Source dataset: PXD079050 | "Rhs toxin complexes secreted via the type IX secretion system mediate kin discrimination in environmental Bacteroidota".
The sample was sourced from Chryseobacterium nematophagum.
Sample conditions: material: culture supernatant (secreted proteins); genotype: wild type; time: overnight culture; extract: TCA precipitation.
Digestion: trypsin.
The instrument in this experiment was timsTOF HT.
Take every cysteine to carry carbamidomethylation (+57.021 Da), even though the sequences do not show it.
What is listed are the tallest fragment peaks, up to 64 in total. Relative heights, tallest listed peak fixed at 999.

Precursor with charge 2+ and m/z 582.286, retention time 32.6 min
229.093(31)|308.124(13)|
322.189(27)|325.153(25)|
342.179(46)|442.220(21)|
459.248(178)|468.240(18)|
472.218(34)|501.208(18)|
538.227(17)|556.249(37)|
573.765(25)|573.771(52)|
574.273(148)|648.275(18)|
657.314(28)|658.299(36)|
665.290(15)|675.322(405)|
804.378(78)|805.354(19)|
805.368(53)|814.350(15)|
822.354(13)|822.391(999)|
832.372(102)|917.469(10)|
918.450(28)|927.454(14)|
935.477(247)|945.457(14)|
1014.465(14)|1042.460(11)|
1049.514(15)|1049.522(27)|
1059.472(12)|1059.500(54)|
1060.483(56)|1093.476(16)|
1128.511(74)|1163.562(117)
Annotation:
| m/z | ion |
|---|---|
| 322.19 | y2 |
| 459.25 | y3 |
| 574.27 | y4 |
| 675.32 | y5 |
| 822.39 | y6 |
| 935.48 | y7 |
| 468.24 | y7(2+) |
| 1049.51 | y8 |
| 229.09 | b2 |
| 342.18 | b3 |
| 442.22 | y3-NH3 |
| 657.31 | y5-H2O |
| 658.30 | y5-NH3 |
| 804.38 | y6-H2O |
| 805.37 | y6-NH3 |
| 917.47 | y7-H2O |
| 918.45 | y7-NH3 |
| 325.15 | b3-NH3 |
| 472.22 | b4-NH3 |
| 573.77 | parent-NH3(2+) |
| 1163.56 | parent |
| 501.21 | int. FTDH |
Top hit: NNIFTDHFR
Assignment confidence: 99%
Mods: none; Molecular formula: C52H74N16O15; Bonds covered: 7 of 8; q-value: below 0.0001; Source protein: T9SS C-terminal target domain-containing protein (D1632_11810, A0A3M7L6U2); Protein positions: 104-112; Taxon: Chryseobacterium nematophagum; Residues whose order the peaks leave open: F8-R9